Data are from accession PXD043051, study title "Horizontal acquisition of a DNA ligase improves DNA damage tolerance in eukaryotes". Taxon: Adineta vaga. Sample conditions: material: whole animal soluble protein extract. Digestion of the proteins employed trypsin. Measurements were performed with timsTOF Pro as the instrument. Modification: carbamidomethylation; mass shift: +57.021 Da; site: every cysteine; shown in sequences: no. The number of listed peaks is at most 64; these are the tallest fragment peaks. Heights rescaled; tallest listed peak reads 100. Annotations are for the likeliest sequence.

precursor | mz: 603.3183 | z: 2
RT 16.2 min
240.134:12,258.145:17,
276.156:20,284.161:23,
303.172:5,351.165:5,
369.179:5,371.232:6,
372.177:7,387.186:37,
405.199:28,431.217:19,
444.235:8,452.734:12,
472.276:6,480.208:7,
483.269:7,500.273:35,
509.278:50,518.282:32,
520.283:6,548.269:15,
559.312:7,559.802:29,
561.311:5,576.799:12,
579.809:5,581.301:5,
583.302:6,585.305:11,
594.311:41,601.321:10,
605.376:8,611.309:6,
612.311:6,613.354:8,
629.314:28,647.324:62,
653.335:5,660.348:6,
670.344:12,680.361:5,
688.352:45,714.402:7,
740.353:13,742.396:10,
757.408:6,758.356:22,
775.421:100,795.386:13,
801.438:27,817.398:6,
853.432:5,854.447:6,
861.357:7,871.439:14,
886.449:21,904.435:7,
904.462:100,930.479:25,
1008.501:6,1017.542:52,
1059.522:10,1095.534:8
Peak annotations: y2 +EK at 276.156; y3 +E at 405.199; y4 +I at 518.282; y5 +E at 647.324; y6 +K at 775.421; y7 +E at 904.462; y7²⁺ at 452.734; y8 +I at 1017.542; y8²⁺ at 509.278; y9²⁺ +T at 559.802; b4 at 431.217; b5 +K at 559.312; b6 +E at 688.352; b7 +I at 801.438; b8 +E at 930.479; b9 +E at 1059.522; y2-H2O at 258.145; y3-H2O at 387.186; y4-H2O at 500.273; y5-H2O at 629.314; y6-H2O at 757.408; y7-H2O at 886.449; b3-H2O at 284.161; b6-H2O at 670.344; parent-H2O²⁺ at 594.311; int IEK at 371.232; int EIE at 372.177; int TIEK at 472.276
Assignment: STIEKEIEEK - 99%
Modified residues: none; Formula: C51H88N12O21; Calculated monoisotopic mass: 1204.6187 Da; Mass error: +2.8 ppm; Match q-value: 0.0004; Neutral mass: 1204.622 Da; Stretches of unproven order: none